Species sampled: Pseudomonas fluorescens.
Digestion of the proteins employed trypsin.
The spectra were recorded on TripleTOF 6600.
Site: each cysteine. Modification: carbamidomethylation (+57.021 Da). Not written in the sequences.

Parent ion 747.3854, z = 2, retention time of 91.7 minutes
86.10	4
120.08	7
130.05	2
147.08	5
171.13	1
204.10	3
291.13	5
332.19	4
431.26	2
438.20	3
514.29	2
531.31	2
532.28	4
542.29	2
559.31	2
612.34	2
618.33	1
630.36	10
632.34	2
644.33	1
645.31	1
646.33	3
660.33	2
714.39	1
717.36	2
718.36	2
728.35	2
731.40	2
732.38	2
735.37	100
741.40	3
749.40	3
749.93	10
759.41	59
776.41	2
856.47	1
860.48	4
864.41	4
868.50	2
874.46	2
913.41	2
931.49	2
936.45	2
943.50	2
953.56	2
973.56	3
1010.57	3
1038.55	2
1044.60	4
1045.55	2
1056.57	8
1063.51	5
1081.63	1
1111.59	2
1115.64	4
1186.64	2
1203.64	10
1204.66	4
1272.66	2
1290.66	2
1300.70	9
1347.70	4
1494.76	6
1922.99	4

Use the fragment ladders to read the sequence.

The precursor ion (m/z 747.3854, charge 2+) has a neutral mass of 1492.756 Da.

y fragments, read from the C-terminus, starting with one water and one proton (19.018):
y1 147.08: +128.06 = Q
y2 204.10: +57.02 = G
y3 291.13: +87.03 = S
y4 438.20: +147.07 = F
y 735.37: +297.17 = residues not identified by this step
y 864.41: +129.04 = E
y 1063.51: +199.10 = possibly A + Q (order not shown)
What remains between the final y ion and the whole peptide (MH+)? 430.25 = residues not identified by this step

The b series goes from the N-terminus, and its starting value is a proton (1.007):
b 332.19: +331.18 = residues not identified by this step
b 431.26: +99.07 = V
b 559.31: +128.05 = Q
b 630.36: +71.05 = A
b 759.41: +129.05 = E
b 856.47: +97.06 = P
b 943.50: +87.03 = S
b 1056.57: +113.07 = L/I
b 1203.64: +147.07 = F
b 1290.66: +87.02 = S
b 1347.70: +57.04 = G
Mass difference, last b ion to MH+ minus H2O: 128.05 = Q

These steps get as far as (331.18 Da)VQAEPSLFSGQ, leaving the gaps open. Read L as L or I.

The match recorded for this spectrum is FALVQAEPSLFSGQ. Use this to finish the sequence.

331.18 = FAL (calculated 331.190)
Total: 1492.756 Da calculated, 1492.756 Da from the precursor.

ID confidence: 0.99
Labelled peaks:
- y1, 147.08
- y2, 204.10
- y3, 291.13
- y4, 438.20
- y7, 735.37
- y8, 864.41
- y10, 1063.51
- b3, 332.19
- b4, 431.26
- b5, 559.31
- b6, 630.36
- b7, 759.41
- b8, 856.47
- b9, 943.50
- b10, 1056.57
- b11, 1203.64
- b12, 1290.66
- b13, 1347.70
- y7-H2O, 717.36
- b5-NH3, 542.29
- b7-H2O, 741.40
- b10-H2O, 1038.55
- b12-H2O, 1272.66
- int. PSLFS, 532.28
- imm L/I, 86.10
- imm F, 120.08